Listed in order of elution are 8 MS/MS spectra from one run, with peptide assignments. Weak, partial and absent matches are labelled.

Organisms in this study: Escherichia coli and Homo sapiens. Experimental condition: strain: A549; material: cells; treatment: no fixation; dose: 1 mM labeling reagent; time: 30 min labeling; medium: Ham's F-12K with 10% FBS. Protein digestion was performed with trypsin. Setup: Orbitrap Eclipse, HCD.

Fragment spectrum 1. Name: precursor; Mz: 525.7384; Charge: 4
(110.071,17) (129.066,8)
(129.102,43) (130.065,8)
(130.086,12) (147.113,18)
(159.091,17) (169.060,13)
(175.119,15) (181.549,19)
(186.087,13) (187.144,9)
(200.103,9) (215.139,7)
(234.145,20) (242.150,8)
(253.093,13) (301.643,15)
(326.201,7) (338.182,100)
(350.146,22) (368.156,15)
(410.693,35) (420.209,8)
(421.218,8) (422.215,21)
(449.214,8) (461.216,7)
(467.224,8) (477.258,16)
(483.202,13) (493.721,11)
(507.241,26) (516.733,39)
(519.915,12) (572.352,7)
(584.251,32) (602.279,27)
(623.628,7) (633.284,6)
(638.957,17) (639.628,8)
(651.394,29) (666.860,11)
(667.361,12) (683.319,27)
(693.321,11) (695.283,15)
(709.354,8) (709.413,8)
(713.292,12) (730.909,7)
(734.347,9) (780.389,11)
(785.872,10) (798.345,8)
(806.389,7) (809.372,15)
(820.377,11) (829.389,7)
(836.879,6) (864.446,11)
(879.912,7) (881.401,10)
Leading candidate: GQNQDYRGGKN[Deamidated]STWSGESK
Probability: 0.75
Other contenders: GQN[Deamidated]QDYRGGKNSTWSGESK 0.15
Observed mass: 2098.924 Da
What each peak is (best match): 147.113 = y1 +K, 234.145 = y2 +S, 420.209 = y4 +GE, 507.241 = y5 +S, 693.321 = y6 +W, 881.401 = y8 +ST, 519.915 = y14+++, 836.879 = y15++ +D, 638.957 = y17+++ +NQ, 186.087 = b2 +GQ, 129.102 = y1-H2O, 130.086 = y1-NH3, 169.060 = b2-NH3, 159.091 = Imm-W

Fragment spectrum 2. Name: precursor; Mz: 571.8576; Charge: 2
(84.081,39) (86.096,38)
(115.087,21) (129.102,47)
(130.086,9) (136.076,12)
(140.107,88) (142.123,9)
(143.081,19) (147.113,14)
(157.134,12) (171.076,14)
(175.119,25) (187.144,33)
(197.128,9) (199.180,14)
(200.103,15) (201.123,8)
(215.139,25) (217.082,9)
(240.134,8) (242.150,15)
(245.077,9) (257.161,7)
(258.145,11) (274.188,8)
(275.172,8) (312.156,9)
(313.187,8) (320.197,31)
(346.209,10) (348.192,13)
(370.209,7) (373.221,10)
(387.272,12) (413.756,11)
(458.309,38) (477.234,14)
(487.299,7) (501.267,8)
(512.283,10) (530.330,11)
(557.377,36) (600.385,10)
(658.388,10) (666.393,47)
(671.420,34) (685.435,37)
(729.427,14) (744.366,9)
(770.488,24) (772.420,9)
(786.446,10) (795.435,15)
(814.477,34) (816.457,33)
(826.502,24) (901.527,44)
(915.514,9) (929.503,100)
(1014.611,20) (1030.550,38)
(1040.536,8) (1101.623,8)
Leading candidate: KLMVALAK[Propionyl]GR
Probability: 0.90
PTMs: propionylation on K8 | Observed mass: 1141.701 Da | Residues whose order the peaks leave open: A7-G9
What each peak is: 175.119 = y1 +R, 487.299 = y4 +AK[Propionyl]G, 600.385 = y5 +L, 671.420 = y6 +A, 770.488 = y7 +V, 901.527 = y8 +M, 1014.611 = y9 +L, 320.197 = b6-NH3++, 84.081 = Imm-K-NH3, 86.096 = Imm-L/I

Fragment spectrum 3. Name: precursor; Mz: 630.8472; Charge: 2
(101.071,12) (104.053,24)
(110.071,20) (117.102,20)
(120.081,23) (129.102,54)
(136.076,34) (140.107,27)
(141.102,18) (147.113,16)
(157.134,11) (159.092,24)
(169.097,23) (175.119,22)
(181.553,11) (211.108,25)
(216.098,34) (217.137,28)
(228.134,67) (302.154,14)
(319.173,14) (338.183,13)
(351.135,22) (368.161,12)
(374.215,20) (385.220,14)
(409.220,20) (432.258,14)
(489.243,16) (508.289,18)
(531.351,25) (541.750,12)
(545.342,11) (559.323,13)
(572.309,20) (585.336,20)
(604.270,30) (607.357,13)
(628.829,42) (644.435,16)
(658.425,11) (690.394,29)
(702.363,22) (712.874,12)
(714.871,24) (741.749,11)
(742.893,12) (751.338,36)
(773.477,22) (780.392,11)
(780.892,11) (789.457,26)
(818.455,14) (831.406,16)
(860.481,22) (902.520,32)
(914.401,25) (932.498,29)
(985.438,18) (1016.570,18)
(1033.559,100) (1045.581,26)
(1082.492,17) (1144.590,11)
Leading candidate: VQMEELSK[Propionyl]LK
Probability: 0.90
PTMs: propionylation on K8 | Observed mass: 1259.680 Da | Residues whose order the peaks leave open: V1-Q2, S7-L9
What each peak is: 147.113 = y1 +K, 531.351 = y4 +SK[Propionyl]L, 644.435 = y5 +L, 773.477 = y6 +E, 902.520 = y7 +E, 1033.559 = y8 +M, 228.134 = b2 +VQ, 129.102 = y1-H2O, 1144.590 = y9-NH3, 572.309 = y9-H2O++, 211.108 = b2-NH3, 101.071 = Imm-Q, 104.053 = Imm-M

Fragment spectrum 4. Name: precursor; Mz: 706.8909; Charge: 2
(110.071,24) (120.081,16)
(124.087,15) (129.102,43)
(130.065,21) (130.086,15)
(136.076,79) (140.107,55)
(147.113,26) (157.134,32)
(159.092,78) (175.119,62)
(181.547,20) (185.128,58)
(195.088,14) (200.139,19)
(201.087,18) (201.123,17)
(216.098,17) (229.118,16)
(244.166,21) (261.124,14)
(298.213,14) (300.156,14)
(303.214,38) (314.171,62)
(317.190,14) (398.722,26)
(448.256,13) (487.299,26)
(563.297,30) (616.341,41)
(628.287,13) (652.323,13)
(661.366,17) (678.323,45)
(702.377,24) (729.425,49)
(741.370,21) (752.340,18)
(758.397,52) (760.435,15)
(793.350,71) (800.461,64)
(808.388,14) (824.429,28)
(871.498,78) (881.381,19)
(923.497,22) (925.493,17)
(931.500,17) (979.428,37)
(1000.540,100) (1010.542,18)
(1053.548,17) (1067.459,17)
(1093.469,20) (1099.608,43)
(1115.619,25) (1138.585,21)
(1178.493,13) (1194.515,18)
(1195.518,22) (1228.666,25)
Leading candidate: LAEVEAALEK[Propionyl]QR
Probability: 0.90
PTMs: propionylation on K10 | Observed mass: 1411.767 Da | Residues whose order the peaks leave open: L1-A2, K10-Q11
What each peak is: 175.119 = y1 +R, 487.299 = y3 +K[Propionyl]Q, 616.341 = y4 +E, 729.425 = y5 +L, 800.461 = y6 +A, 871.498 = y7 +A, 1000.540 = y8 +E, 1099.608 = y9 +V, 185.128 = b2 +LA, 314.171 = b3 +E, 157.134 = a2, 300.156 = int AEV

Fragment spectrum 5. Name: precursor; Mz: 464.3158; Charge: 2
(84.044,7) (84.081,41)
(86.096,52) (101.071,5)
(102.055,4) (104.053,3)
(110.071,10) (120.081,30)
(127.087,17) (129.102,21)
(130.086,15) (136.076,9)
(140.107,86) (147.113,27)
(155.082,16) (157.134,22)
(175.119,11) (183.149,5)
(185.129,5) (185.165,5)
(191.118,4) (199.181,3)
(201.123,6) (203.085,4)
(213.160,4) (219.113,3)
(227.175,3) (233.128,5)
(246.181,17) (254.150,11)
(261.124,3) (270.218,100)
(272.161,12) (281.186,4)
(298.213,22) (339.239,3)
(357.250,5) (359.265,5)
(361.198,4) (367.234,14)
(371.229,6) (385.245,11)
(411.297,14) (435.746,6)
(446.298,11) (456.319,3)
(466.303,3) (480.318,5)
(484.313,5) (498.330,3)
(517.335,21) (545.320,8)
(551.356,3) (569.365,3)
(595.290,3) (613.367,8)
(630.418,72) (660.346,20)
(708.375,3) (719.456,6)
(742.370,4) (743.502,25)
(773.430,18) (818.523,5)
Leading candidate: K[Propionyl]LLASLVK
Probability: 0.85
Other contenders: [Propionyl]-KLLASLVK 0.05
PTMs: propionylation on K1 | Observed mass: 926.617 Da | Residues whose order the peaks leave open: none
What each peak is (best match): 147.113 = y1 +K, 246.181 = y2 +V, 359.265 = y3 +L, 446.298 = y4 +S, 517.335 = y5 +A, 630.418 = y6 +L, 743.502 = y7 +L, 298.213 = b2 +K[Propionyl]L, 411.297 = b3 +L, 569.365 = b5 +AS, 129.102 = y1-H2O, 130.086 = y1-NH3, 281.186 = b2-NH3, 551.356 = b5-H2O, 157.134 = a1, 270.218 = a2, 185.129 = int LA, 185.165 = int LV-CO, 199.181 = int LL-CO, 201.123 = int SL, 213.160 = int LV, 227.175 = int LL, 254.150 = int LAS-H2O, 272.161 = int LAS, 371.229 = int ASLV, 385.245 = int LLAS, 84.081 = Imm-K-NH3, 86.096 = Imm-L/I

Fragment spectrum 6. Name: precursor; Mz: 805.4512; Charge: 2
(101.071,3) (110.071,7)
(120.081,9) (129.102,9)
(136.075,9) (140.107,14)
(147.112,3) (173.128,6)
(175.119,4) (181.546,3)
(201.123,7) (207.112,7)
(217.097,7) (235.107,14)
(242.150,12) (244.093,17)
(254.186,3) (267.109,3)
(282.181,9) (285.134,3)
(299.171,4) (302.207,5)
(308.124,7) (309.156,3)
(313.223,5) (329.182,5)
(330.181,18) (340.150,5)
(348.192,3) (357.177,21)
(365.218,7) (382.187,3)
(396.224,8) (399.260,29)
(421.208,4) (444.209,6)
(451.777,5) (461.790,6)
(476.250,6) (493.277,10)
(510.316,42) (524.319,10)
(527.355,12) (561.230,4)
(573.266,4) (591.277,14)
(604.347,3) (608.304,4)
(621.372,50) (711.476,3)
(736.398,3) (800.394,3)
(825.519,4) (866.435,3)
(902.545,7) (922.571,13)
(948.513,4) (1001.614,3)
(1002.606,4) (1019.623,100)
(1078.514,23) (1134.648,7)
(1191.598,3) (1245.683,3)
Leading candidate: FSLQDPPNK[Propionyl]KPK[Propionyl]V
Probability: 0.85
PTMs: propionylation on K9 and propionylation on K12 | Observed mass: 1608.888 Da | Residues whose order the peaks leave open: F1-S2, K12-V13
What each peak is: 302.207 = y2 +K[Propionyl]V, 399.260 = y3 +P, 527.355 = y4 +K, 711.476 = y5 +K[Propionyl], 825.519 = y6 +N, 922.571 = y7 +P, 461.790 = y7++, 1019.623 = y8 +P, 510.316 = y8++, 1134.648 = y9 +D, 235.107 = b2 +FS, 348.192 = b3 +L, 476.250 = b4 +Q, 591.277 = b5 +D, 1002.606 = y8-NH3, 1245.683 = y10-NH3, 217.097 = b2-H2O, 330.181 = b3-H2O, 573.266 = b5-H2O, 207.112 = a2, 173.128 = int SL-CO, 201.123 = int SL, 242.150 = int LQ, 244.093 = int QD, 254.186 = int PK[Propionyl]-CO, 282.181 = int PK[Propionyl], 299.171 = int NK[Propionyl], 309.156 = int PPN, 313.223 = int K[Propionyl]K, 329.182 = int SLQ, 357.177 = int LQD, 396.224 = int PNK[Propionyl], 444.209 = int SLQD, 493.277 = int PPNK[Propionyl], 524.319 = int PNK[Propionyl]K, 621.372 = int PPNK[Propionyl]K, 101.071 = Imm-Q, 120.081 = Imm-F

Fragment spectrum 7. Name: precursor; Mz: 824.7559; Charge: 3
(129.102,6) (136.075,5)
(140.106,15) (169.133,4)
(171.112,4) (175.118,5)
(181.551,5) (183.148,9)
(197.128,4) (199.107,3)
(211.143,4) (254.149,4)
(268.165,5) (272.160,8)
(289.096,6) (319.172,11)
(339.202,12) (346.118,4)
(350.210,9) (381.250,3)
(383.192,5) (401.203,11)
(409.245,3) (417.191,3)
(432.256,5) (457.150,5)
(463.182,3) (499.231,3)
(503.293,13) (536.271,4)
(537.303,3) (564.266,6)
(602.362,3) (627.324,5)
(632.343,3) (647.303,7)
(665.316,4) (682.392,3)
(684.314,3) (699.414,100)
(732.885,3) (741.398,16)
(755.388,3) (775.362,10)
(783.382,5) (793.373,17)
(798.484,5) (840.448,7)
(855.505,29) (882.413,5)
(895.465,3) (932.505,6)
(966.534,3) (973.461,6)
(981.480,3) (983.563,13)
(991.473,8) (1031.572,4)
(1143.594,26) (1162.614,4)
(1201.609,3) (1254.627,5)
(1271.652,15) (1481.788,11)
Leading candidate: K[Propionyl]SEYTQPTPIQC[Carbamidomethyl]QGVPVALSGR
Probability: 0.50
Other contenders: [Propionyl]-KSEYTQPTPIQC[Carbamidomethyl]QGVPVALSGR 0.35
Observed mass: 2471.246 Da
What each peak is (best match): 175.118 = y1 +R, 319.172 = y3 +SG, 432.256 = y4 +L, 503.293 = y5 +A, 602.362 = y6 +V, 699.414 = y7 +P, 350.210 = y7++, 798.484 = y8 +V, 855.505 = y9 +G, 983.563 = y10 +Q, 1143.594 = y11 +C[Carbamidomethyl], 1271.652 = y12 +Q, 1481.788 = y14 +PI, 741.398 = y14++, 840.448 = y16++ +PT, 272.160 = b2 +K[Propionyl]S, 401.203 = b3 +E, 564.266 = b4 +Y, 665.316 = b5 +T, 793.373 = b6 +Q, 991.473 = b8 +PT, 1201.609 = b10 +PI, 682.392 = y7-NH3, 966.534 = y10-NH3, 1254.627 = y12-NH3, 627.324 = y12-H2O++, 732.885 = y14-NH3++, 895.465 = y17-H2O++, 254.149 = b2-H2O, 383.192 = b3-H2O, 647.303 = b5-H2O, 775.362 = b6-H2O, 973.461 = b8-H2O, 536.271 = a4, 169.133 = int VP-CO, 171.112 = int VA, 183.148 = int PI-CO, 197.128 = int VP, 199.107 = int PT, 211.143 = int PI, 268.165 = int PVA, 289.096 = int QC[Carbamidomethyl], 339.202 = int PIQ, 346.118 = int C[Carbamidomethyl]QG, 381.250 = int PVAL, 409.245 = int PTPI, 499.231 = int PIQC[Carbamidomethyl], 537.303 = int PTPIQ, 684.314 = int PIQC[Carbamidomethyl]QG, 136.075 = Imm-Y

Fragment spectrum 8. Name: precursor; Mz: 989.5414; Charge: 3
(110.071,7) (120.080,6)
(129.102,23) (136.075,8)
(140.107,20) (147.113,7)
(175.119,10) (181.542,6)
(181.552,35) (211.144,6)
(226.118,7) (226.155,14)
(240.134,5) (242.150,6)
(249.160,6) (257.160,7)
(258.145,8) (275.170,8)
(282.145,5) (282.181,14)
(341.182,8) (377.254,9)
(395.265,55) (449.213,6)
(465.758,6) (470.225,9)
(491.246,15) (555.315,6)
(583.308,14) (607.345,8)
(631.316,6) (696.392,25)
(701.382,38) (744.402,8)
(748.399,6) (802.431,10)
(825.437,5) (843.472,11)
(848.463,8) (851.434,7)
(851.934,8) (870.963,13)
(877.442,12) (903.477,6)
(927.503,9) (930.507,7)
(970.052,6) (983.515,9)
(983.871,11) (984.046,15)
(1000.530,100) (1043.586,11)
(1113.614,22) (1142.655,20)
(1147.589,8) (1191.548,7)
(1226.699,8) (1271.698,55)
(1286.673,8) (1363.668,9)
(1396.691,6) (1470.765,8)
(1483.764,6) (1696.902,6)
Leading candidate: K[Propionyl]PLPDHVSIVEPKDEILPTTPISEQK
Probability: 0.90
PTMs: propionylation on K1 | Observed mass: 2965.602 Da | Residues whose order the peaks leave open: K1-P2, P4-D5, P12-K13, D14-E15, P21-I22, S23-E24
What each peak is: 147.113 = y1 +K, 275.170 = y2 +Q, 491.246 = y4 +SE, 701.382 = y6 +PI, 802.431 = y7 +T, 903.477 = y8 +T, 1000.530 = y9 +P, 1113.614 = y10 +L, 1226.699 = y11 +I, 1470.765 = y13 +DE, 848.463 = y15++ +PK, 1286.673 = y23++, 282.181 = b2 +K[Propionyl]P, 395.265 = b3 +L, 607.345 = b5 +PD, 744.402 = b6 +H, 843.472 = b7 +V, 930.507 = b8 +S, 465.758 = b8++, 1043.586 = b9 +I, 1142.655 = b10 +V, 1271.698 = b11 +E, 870.963 = b15++, 927.503 = b16++ +I, 984.046 = b17++ +L, 129.102 = y1-H2O, 257.160 = y2-H2O, 258.145 = y2-NH3, 377.254 = b3-H2O, 983.871 = prec-NH3+++, 211.144 = int PL, 226.155 = int PK, 341.182 = int PKD, 449.213 = int PDHV, 470.225 = int EPKD, 583.308 = int PKDEI, 696.392 = int PKDEIL, 110.071 = Imm-H